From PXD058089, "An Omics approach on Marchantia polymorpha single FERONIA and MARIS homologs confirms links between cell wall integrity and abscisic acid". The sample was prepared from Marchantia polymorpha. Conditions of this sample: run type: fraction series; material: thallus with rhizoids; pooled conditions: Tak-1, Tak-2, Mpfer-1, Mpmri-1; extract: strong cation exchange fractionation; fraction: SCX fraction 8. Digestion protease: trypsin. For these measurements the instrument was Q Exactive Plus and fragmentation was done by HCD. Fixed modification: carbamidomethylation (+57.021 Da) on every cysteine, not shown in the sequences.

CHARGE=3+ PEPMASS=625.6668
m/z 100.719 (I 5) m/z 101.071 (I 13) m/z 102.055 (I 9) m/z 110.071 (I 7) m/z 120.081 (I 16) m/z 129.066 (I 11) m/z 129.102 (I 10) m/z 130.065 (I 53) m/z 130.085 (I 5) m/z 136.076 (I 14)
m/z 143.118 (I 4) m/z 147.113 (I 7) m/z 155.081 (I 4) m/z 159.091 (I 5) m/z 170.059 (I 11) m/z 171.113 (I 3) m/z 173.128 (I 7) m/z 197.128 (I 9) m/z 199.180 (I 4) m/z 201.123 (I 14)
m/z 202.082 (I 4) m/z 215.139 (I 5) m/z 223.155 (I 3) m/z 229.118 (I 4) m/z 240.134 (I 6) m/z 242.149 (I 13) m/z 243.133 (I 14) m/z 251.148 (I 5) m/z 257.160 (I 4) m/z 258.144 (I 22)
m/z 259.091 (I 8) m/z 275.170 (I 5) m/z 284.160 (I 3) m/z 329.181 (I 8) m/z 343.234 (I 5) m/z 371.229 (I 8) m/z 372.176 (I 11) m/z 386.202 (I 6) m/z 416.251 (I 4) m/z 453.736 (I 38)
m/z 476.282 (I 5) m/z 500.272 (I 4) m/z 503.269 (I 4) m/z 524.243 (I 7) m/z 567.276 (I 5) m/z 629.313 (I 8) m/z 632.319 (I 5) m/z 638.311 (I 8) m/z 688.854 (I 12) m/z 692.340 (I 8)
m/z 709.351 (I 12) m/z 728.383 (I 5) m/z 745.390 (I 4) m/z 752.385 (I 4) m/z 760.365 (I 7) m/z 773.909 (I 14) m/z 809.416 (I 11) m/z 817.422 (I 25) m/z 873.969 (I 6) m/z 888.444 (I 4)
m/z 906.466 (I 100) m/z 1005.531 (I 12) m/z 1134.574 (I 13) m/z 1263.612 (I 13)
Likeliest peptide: GALSGLLEEVPGFESNKK (prob. 99%)
PTMs: none
Molecular formula: C83H135N21O28
Calculated mass: 1873.9785 Da
Mass error: +0.0 ppm
Matched intensity: 71%
Bond coverage: 13 of 17
Protein match: Patatin (AXG93_3943s1250, A0A176WD98)
Position in protein: 366-383
Explained peaks:
m/z 100.719 (I 5) [unknown] m/z 101.071 (I 13) [a2] m/z 102.055 (I 9) [immonium E] m/z 110.071 (I 7) [unknown] m/z 120.081 (I 16) [immonium F] m/z 129.066 (I 11) [b2] m/z 129.102 (I 10) [y1-H2O] m/z 130.065 (I 53) [unknown] m/z 130.085 (I 5) [y1-NH3] m/z 136.076 (I 14) [unknown]
m/z 143.118 (I 4) [int. GL-CO] m/z 147.113 (I 7) [y1] m/z 155.081 (I 4) [int. PG] m/z 159.091 (I 5) [unknown] m/z 170.059 (I 11) [unknown] m/z 171.113 (I 3) [int. GL] m/z 173.128 (I 7) [int. LS-CO] m/z 197.128 (I 9) [int. VP] m/z 199.180 (I 4) [unknown] m/z 201.123 (I 14) [int. LS]
m/z 202.082 (I 4) [int. SN] m/z 215.139 (I 5) [int. LE-CO] m/z 223.155 (I 3) [unknown] m/z 229.118 (I 4) [int. EV] m/z 240.134 (I 6) [int. LSG-H2O] m/z 242.149 (I 13) [b3] m/z 243.133 (I 14) [int. LE] m/z 251.148 (I 5) [unknown] m/z 257.160 (I 4) [unknown] m/z 258.144 (I 22) [int. LSG]
m/z 259.091 (I 8) [int. EE] m/z 275.170 (I 5) [unknown] m/z 284.160 (I 3) [unknown] m/z 329.181 (I 8) [b4] m/z 343.234 (I 5) [unknown] m/z 371.229 (I 8) [int. LSGL] m/z 372.176 (I 11) [int. LEE] m/z 386.202 (I 6) [b5] m/z 416.251 (I 4) [unknown] m/z 453.736 (I 38) [y8 2+]
m/z 476.282 (I 5) [y4] m/z 500.272 (I 4) [unknown] m/z 503.269 (I 4) [y9 2+] m/z 524.243 (I 7) [unknown] m/z 567.276 (I 5) [unknown] m/z 629.313 (I 8) [unknown] m/z 632.319 (I 5) [y11 2+] m/z 638.311 (I 8) [unknown] m/z 688.854 (I 12) [y12 2+] m/z 692.340 (I 8) [unknown]
m/z 709.351 (I 12) [unknown] m/z 728.383 (I 5) [unknown] m/z 745.390 (I 4) [y13 2+] m/z 752.385 (I 4) [y6] m/z 760.365 (I 7) [unknown] m/z 773.909 (I 14) [y14 2+] m/z 809.416 (I 11) [y7] m/z 817.422 (I 25) [y15 2+] m/z 873.969 (I 6) [y16 2+] m/z 888.444 (I 4) [unknown]
m/z 906.466 (I 100) [y8] m/z 1005.531 (I 12) [y9] m/z 1134.574 (I 13) [y10] m/z 1263.612 (I 13) [y11]